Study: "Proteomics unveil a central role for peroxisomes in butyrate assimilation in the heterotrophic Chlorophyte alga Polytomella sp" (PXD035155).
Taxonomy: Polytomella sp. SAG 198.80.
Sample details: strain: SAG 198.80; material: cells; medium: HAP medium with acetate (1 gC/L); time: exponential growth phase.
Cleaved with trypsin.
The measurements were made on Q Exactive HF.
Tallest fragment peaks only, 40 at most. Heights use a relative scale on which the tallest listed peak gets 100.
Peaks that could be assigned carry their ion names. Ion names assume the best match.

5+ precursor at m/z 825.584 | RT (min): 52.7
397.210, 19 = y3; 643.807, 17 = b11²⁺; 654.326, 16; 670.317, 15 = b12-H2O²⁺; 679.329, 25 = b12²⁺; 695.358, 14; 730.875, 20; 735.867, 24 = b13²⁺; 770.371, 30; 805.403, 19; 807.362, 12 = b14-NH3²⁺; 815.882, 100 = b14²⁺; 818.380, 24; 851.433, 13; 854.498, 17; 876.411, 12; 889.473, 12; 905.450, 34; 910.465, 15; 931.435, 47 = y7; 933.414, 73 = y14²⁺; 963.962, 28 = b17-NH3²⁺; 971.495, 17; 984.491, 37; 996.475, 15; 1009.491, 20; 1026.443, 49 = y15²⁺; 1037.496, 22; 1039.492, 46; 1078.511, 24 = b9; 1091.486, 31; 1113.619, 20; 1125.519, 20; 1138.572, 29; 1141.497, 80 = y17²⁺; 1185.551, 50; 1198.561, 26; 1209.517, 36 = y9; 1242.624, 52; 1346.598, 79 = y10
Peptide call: DNYLDTIKDAHAIC(+57.02)VLTEWDEFKHYDYEEIYSK
Confidence: 90%
Modified residues: carbamidomethylation on C14; Elemental formula: C187H267N43O61S; Intensity explained: 51%; Cleavages seen: 12 of 32; Residues whose order the peaks leave open: D1-D9, A10-H11, V15-L16, T17-E18, D20-K23, Y25-D26, Y27-I30, Y31-K33